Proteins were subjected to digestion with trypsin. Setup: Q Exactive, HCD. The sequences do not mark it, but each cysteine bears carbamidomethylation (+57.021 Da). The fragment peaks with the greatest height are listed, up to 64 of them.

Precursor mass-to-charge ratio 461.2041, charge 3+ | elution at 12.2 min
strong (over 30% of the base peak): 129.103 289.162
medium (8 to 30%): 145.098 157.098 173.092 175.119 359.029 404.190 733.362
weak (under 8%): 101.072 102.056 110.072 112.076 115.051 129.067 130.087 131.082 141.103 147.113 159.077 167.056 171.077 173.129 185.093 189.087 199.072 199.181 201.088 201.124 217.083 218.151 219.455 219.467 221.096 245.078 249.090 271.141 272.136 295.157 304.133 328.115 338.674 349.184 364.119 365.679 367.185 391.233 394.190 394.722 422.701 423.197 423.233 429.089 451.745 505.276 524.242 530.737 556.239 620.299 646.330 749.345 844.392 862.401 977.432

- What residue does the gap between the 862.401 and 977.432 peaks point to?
  The distance between the peaks is 115.031, which fits the residue mass of aspartate (D), 115.027.

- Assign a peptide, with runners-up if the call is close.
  {"GVM[+15.9949]TDESK[+114.0429]DNR": "firm"}

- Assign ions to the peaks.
  immonium E: 102.056
a2: 129.103
b2: 157.098
y1: 175.119
internal TD-CO: 189.087
internal TD-H2O: 199.072
internal TD: 217.083
internal M[+15.9949]T-CO: 221.096
internal DE: 245.078
internal M[+15.9949]T: 249.090
y2-NH3: 272.136
y2: 289.162
b3: 304.133
internal M[+15.9949]TD: 364.119
y5²⁺: 367.185
y3: 404.190
y6-H2O²⁺: 422.701
y6-NH3²⁺: 423.197
y8-H2O²⁺: 530.737
y4: 646.330
y5: 733.362
y6-H2O: 844.392
y6: 862.401
y7: 977.432